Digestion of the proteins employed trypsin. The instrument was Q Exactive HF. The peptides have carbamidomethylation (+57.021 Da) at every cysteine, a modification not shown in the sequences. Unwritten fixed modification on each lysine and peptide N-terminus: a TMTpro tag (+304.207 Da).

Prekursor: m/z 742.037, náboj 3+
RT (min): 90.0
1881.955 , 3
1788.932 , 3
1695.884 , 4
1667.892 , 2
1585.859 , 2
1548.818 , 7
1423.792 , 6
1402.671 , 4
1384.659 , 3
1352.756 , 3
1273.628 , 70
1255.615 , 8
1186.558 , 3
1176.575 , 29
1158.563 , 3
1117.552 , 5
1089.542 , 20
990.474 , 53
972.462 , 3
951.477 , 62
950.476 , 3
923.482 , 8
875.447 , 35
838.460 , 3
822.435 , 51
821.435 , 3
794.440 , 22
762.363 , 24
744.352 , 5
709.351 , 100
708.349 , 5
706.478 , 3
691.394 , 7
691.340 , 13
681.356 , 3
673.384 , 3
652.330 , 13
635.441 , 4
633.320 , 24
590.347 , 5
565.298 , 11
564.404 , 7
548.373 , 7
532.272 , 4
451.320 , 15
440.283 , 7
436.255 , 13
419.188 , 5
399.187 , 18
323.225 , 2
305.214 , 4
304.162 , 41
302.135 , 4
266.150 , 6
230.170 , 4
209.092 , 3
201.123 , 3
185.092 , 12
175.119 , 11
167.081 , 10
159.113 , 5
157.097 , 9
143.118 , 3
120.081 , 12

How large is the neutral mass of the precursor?
2223.089 Da = 3 × (m/z − 1.00728).

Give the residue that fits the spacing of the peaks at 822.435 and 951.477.
The gap is 129.042, which matches glutamate (E), residue mass 129.043.

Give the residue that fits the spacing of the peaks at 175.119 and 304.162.
Observed difference: 129.043. Matching residue: glutamate (E). Residue mass: 129.043.

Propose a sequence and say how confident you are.
MESGIEPSVDLETLDER
Conf.: 0.99

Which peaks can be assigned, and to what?
y1+ at 175.12 | y2+ at 304.16 | y3+ at 419.19 | y4+ at 532.27 | y5+ at 633.32 | y6+ at 762.36 | y7+ at 875.45 | y8+ at 990.47 | y9+ at 1089.54 | y10+ at 1176.58 | y11+ at 1273.63 | y12+ at 1402.67 | b1+ at 436.26 | b2+ at 565.30 | b3+ at 652.33 | b4+ at 709.35 | b5+ at 822.44 | b6+ at 951.48 | y6-H2O+ at 744.35 | y8-H2O+ at 972.46 | y10-H2O+ at 1158.56 | y11-H2O+ at 1255.62 | y12-H2O+ at 1384.66 | b4-H2O+ at 691.34 | b8-H2O+ at 1117.55 | a4+ at 681.36 | a5+ at 794.44 | a6+ at 923.48 | int PS-CO at 157.10 | int PS-H2O at 167.08 | int PS at 185.09 | int SVD at 302.14 | int PSVD at 399.19 | whole tag at 305.21

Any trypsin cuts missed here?
Zero missed sites.

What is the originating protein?
BWK-1 (Gid8, A0A8I6AEK9), residues 51 to 67.

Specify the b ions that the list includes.
b1, b2, b3, b4, b5 and b6.

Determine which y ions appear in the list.
y1, y2, y3, y4, y5, y6, y7, y8, y9, y10, y11 and y12.